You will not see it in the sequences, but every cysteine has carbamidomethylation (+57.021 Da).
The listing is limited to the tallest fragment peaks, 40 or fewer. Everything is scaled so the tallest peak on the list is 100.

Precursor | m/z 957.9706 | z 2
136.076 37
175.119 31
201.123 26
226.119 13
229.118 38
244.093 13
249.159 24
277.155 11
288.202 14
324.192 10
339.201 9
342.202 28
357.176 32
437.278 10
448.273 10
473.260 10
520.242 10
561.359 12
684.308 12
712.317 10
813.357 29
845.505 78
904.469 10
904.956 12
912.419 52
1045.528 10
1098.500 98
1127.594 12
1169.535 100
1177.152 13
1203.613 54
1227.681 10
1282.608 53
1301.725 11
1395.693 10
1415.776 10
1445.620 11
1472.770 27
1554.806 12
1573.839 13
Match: YLQDLLAWVEEN[Deamidated]QHR (about even, 55%); else YLQDLLAWVEENQ[Deamidated]HR (about even, 40%)
The doubt is over which residue is modified.
Source protein: Plectin (PLEC, Q15149)
Position in protein: 661-675
Protein's organism: Homo sapiens
What each peak is, taking the likeliest candidate:
imm Y	136.08
y1	175.12
int DL-CO	201.12
int DL	229.12
int QD	244.09
a2	249.16
b2	277.16
int DLL	342.20
int LQD	357.18
b4	520.24
y5	684.31
y6	813.36
y7	912.42
y8	1098.50
y9	1169.54
y11	1395.69

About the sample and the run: This sample is of Homo sapiens origin. Sample conditions: run type: fraction series; strain: MHCC97H; material: cells; health: hepatocellular carcinoma; method: Q Exactive, data-dependent LC-MS/MS; fraction: fraction 12. MS2 fragmentation method: HCD.